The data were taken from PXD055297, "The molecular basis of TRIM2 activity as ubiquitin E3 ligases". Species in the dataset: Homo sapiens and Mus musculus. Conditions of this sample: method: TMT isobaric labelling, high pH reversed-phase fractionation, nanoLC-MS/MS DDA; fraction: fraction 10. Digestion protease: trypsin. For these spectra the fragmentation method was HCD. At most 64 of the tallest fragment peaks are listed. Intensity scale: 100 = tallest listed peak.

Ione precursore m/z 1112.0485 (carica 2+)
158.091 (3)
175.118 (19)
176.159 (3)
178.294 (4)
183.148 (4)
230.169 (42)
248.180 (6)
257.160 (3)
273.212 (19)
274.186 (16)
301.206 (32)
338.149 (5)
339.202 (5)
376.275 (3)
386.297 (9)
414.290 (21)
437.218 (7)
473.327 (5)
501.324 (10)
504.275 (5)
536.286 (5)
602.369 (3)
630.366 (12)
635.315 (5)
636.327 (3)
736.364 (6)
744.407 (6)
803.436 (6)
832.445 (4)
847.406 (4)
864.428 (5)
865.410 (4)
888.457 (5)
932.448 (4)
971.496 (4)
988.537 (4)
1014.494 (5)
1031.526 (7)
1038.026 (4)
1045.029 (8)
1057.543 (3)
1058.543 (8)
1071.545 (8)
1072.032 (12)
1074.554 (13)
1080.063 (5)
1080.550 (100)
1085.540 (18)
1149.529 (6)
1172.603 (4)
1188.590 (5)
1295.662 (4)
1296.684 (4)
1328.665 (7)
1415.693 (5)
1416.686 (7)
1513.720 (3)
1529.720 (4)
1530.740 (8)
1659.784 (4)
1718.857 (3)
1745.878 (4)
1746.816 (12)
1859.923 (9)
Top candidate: [+229.1629]-ALSENSGM[+15.9949]NPIQTMTEVR
Est. probability: 99%
Molecular formula: C88[13C]4H156N25[15N]O33S2
Calculated monoisotopic mass: 2222.0874 Da
Mass error: -2.2 ppm
Bond coverage: 14 of 17
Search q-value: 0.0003
Observed mass: 2222.082 Da
Labelled peaks: 158.091 is y1-NH3 | 175.118 is y1 | 230.169 is whole tag | 257.160 is y2-NH3 | 273.212 is a1 | 274.186 is y2 | 301.206 is b1 | 339.202 is internal PIQ | 386.297 is a2 | 414.290 is b2 | 473.327 is a3 | 501.324 is b3 | 504.275 is y4 | 602.369 is a4 | 630.366 is b4 | 635.315 is y5 | 736.364 is y6 | 744.407 is b5 | 847.406 is y7-NH3 | 864.428 is y7 | 888.457 is b7 | 971.496 is b8-CH4SO | 1057.543 is y9-NH3 | 1074.554 is y9 | 1085.540 is b9-CH4SO | 1149.529 is b9 | 1188.590 is y10 | 1328.665 is y12-CH4SO | 1415.693 is y13-CH4SO | 1416.686 is y13-CH4SO+i